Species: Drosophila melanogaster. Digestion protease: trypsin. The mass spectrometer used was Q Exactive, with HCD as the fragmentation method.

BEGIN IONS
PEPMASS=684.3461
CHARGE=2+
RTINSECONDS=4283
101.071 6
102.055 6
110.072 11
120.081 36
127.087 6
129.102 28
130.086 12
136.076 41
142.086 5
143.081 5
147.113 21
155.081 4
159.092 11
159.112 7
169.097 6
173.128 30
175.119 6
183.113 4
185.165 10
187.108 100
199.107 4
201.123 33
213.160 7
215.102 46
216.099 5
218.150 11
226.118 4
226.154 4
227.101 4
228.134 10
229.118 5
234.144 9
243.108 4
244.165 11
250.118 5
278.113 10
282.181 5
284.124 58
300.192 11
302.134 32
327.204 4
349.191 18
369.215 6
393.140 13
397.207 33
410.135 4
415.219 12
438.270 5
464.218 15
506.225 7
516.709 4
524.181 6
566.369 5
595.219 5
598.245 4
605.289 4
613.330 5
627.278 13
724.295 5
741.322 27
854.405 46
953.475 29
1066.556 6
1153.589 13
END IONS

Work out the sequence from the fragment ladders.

Converting the precursor at m/z 684.3461 (2+) to neutral mass gives 1366.678 Da.

y ladder from the C-terminus, baseline water + proton = 19.018:
y1 147.113: +128.095 = K
y2 218.150: +71.037 = A
y3 349.191: +131.041 = M
y4 464.218: +115.027 = D
y5 627.278: +163.060 = Y
y6 741.322: +114.044 = N
y7 854.405: +113.083 = L/I
y8 953.475: +99.070 = V
y9 1066.556: +113.081 = L/I
y10 1153.589: +87.033 = S
Last y ion to whole peptide (MH+): 214.10 = a gap (could be D + V, in either order)

b series, N-terminal residue first, counted from a proton (1.007):
b2 215.102: +214.095 = a gap (could be D + V, in either order)
b3 302.134: +87.032 = S
b4 415.219: +113.085 = L/I

Partial sequence: {214.095}SLVLNYDMAK. I and L are not distinguished.

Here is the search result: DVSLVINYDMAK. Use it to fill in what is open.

214.095 Da is DV, whose residues add up to 214.095.
The peptide's calculated mass is 1366.680 Da.

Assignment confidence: 0.99
Ion assignments: 129.102 is y(1)-H2O, 130.086 is y(1)-NH3, 136.076 is imm(Y), 147.113 is y(1), 185.165 is int. LV-CO, 187.108 is a(2), 201.123 is y(2)-NH3, 213.160 is int. LV, 215.102 is b(2), 218.150 is y(2), 228.134 is int. IN, 250.118 is int. NY-CO, 278.113 is int. NY, 282.181 is int. VSL-H2O, 284.124 is b(3)-H2O, 300.192 is int. VSL, 302.134 is b(3), 327.204 is int. VIN, 349.191 is y(3), 393.140 is int. NYD, 397.207 is b(4)-H2O, 410.135 is int. YDM, 415.219 is b(4), 464.218 is y(4), 506.225 is int. INYD, 524.181 is int. NYDM, 627.278 is y(5), 724.295 is y(6)-NH3, 741.322 is y(6), 854.405 is y(7), 953.475 is y(8), 1066.556 is y(9), 1153.589 is y(10)